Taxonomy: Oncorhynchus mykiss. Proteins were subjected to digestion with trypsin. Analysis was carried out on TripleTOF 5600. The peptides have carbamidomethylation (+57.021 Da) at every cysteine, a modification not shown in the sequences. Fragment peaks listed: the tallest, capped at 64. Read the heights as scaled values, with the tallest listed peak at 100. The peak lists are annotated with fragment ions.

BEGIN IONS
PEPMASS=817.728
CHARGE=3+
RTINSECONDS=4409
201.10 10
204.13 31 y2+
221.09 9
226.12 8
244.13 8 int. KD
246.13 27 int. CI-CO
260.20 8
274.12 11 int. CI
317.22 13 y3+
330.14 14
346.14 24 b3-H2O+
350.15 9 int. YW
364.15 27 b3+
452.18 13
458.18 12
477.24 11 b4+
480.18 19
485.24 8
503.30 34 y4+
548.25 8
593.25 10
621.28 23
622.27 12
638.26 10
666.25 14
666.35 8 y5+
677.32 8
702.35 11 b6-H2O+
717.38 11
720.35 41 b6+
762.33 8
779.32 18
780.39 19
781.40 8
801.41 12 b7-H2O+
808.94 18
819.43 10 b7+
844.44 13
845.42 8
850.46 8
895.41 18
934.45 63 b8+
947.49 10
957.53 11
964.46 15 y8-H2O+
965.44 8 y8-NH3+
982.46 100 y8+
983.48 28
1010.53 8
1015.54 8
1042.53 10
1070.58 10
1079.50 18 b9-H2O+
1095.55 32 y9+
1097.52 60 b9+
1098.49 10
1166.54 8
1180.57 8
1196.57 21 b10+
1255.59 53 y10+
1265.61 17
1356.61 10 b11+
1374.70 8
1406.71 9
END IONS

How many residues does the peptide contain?
It contains 20 residues.

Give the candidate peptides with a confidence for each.
1. DTFLKDVDYVCISDNYWLGK: 99%